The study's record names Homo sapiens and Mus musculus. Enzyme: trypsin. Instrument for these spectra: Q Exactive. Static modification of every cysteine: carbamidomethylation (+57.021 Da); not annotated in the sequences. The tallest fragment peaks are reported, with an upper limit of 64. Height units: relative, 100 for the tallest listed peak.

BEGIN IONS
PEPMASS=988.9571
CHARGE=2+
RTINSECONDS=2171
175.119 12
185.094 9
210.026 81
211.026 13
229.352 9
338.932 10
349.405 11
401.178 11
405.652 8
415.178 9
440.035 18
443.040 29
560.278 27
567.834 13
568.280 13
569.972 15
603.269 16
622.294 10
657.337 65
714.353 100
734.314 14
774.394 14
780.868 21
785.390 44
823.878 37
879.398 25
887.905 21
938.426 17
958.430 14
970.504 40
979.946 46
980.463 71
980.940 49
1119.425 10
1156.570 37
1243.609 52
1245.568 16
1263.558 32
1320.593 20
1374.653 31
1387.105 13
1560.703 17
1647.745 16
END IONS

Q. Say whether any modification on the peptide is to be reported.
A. No.

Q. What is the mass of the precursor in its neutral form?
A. Neutral mass = 2 × (m/z − 1.00728) = 1975.900 Da.

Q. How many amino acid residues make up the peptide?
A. The peptide has 21 residues.

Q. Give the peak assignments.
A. y1 175.12; b2-H2O 185.09; internal QSGQ 401.18; y6 560.28; b6 603.27; y14²⁺ 622.29; y7 657.34; y8 714.35; b7 734.31; y9 785.39; y18²⁺ 823.88; y19-NH3²⁺ 879.40; y19²⁺ 887.91; y20²⁺ 938.43; y11 970.50; parent-H2O²⁺ 979.95; parent-NH3²⁺ 980.46; y13 1156.57; y14 1243.61; b13-H2O 1245.57; b13 1263.56; b14 1320.59; y15 1374.65

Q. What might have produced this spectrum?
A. TTQSGQMSGEGKAGPPGGSSR (confidence 99%)

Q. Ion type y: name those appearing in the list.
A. y1, y6, y7, y8, y9, y11, y13, y14, y15, y18, y19 and y20.

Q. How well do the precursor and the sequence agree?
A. The error is -1.1 ppm, given a calculated m/z of 988.9582.